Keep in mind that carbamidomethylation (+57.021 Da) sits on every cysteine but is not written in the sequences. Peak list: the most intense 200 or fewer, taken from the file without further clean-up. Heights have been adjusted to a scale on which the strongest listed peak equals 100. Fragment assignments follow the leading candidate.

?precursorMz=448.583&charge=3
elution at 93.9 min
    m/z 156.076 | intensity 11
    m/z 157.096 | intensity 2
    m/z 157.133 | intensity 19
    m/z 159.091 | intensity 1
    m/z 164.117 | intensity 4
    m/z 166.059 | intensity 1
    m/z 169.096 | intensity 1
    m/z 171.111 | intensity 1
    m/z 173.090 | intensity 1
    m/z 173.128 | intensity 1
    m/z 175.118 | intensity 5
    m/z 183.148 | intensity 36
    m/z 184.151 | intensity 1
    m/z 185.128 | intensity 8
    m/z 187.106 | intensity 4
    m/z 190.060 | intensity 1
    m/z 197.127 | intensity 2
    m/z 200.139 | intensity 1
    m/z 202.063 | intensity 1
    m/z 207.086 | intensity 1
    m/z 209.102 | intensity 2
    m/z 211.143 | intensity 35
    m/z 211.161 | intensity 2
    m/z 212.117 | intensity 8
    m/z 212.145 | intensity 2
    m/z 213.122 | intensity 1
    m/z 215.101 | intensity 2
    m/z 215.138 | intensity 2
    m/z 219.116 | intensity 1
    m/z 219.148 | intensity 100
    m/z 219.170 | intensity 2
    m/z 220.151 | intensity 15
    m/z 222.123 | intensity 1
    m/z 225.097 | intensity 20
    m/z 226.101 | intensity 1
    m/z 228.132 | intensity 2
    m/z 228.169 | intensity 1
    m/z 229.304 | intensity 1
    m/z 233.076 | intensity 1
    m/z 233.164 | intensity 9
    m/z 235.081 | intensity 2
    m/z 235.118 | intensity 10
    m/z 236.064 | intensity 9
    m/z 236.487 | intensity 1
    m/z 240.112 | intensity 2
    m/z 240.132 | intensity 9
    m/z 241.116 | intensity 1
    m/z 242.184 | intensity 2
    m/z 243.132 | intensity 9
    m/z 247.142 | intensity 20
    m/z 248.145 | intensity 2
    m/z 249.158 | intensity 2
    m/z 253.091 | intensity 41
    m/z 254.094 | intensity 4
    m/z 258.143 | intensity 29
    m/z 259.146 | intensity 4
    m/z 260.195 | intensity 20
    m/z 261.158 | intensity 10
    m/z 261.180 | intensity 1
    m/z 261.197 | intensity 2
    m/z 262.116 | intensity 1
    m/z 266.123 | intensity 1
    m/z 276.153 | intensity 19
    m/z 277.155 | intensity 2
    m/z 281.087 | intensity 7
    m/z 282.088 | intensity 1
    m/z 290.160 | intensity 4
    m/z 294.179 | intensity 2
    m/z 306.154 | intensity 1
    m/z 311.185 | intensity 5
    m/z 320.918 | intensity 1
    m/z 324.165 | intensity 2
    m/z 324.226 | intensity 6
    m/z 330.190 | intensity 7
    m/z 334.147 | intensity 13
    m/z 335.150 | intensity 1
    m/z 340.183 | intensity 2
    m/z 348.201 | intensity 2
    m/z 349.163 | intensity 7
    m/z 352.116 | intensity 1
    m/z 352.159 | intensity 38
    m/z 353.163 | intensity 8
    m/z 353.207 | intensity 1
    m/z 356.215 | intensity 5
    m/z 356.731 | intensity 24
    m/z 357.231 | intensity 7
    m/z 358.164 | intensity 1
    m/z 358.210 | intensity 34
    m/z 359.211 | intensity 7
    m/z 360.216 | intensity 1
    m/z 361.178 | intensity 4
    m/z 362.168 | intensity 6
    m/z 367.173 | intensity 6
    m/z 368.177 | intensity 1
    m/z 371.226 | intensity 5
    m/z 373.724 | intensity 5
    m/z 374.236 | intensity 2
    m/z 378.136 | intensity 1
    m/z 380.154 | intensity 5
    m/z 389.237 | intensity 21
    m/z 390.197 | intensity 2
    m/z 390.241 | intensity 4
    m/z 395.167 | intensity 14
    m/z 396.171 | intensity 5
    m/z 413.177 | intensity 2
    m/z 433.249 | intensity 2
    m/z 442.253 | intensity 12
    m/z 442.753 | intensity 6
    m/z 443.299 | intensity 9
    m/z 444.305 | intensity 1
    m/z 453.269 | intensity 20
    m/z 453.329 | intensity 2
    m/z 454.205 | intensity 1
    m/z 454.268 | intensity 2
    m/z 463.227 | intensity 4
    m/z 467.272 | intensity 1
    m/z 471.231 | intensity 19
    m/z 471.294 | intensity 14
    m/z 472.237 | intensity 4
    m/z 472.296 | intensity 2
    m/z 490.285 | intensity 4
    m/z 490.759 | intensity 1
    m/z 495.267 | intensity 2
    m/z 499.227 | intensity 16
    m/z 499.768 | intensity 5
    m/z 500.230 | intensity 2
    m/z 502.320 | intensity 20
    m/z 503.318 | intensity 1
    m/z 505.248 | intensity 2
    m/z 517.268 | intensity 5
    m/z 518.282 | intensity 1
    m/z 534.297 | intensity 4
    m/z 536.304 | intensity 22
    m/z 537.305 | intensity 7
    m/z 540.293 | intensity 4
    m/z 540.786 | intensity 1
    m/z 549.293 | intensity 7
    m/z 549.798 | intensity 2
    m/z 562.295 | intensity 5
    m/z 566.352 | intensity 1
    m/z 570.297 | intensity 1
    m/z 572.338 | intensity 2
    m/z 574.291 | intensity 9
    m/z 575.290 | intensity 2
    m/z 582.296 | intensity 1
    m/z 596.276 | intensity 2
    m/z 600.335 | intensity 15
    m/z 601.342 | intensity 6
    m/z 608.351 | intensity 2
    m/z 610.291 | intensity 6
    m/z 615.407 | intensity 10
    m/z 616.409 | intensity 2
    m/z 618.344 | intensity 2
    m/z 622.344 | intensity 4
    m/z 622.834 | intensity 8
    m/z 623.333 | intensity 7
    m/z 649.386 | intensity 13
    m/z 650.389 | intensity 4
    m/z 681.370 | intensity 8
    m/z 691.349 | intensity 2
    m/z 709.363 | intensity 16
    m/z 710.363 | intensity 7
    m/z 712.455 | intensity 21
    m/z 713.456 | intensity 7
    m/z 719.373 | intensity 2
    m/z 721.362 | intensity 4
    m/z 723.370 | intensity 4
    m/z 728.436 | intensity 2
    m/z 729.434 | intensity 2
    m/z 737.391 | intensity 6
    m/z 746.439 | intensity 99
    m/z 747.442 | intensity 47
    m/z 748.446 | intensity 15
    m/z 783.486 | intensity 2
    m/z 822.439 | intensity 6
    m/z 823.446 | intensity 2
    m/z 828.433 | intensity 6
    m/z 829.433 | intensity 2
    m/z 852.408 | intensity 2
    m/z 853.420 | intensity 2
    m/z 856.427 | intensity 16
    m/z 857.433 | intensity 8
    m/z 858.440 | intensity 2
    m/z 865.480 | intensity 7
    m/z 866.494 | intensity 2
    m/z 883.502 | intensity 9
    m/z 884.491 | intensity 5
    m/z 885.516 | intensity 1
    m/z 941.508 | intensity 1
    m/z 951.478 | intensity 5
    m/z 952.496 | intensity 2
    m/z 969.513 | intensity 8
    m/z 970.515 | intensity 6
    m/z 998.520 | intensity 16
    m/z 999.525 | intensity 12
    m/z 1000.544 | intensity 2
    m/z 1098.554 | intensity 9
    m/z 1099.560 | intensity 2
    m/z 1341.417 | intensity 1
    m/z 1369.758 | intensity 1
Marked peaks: 219.148 = a2, 746.439 = y6, 747.442 = y6 M+1, 352.159 = int. VDH, 358.210 = int. PLF, 258.143 = y2-H2O, 536.304 = y4, 389.237 = y3, 247.142 = b2, 276.153 = y2, 499.227 = int. FVDH, 998.520 = y8, 220.151 = a2 M+1, 748.446 = y6 M+2, 600.335 = int. PLFLE, 471.294 = int. PLFL, 649.386 = y5, 442.253 = y7(2+), 999.525 = y8 M+1, 883.502 = y7, 622.834 = y10(2+), 353.163 = int. VDH M+1, 359.211 = int. PLF M+1, 549.293 = y9(2+), 537.305 = y4 M+1, 865.480 = y7-H2O, 623.333 = y10(2+) M+1, 442.753 = y7(2+) M+1, 601.342 = int. PLFLE M+1, 362.168 = int. FVD, 499.768 = y8(2+), 373.724 = y6(2+), 371.226 = y3-H2O, 463.227 = int. DHPL, 390.241 = y3 M+1, 650.389 = y5 M+1, 259.146 = y2-H2O M+1, 540.293 = y9-H2O(2+), 495.267 = int. HPLF, 472.296 = int. PLFL M+1, 390.197 = int. FLE, 277.155 = y2 M+1, 433.249 = y7-H2O(2+), 728.436 = y6-H2O, 348.201 = int. HPL, 549.798 = y9(2+) M+1, 729.434 = y6-H2O M+1, 248.145 = b2 M+1, 500.230 = int. FVDH M+1, 540.786 = y9-NH3(2+), 490.759 = y8-H2O(2+), 360.216 = int. PLF M+2
Peptide call: VFVDHPLFLEK
Reliability: confident
Chemical formula: C66H98N14O16
Theoretical neutral mass: 1342.7285 Da
Matched intensity: 47%
Bond coverage: 9 of 10
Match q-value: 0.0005
Observed mass: 1342.727 Da
Residues the ladder does not order: E10-K11

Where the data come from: Proteins were cut into peptides with trypsin. Instrument: Q Exactive, HCD.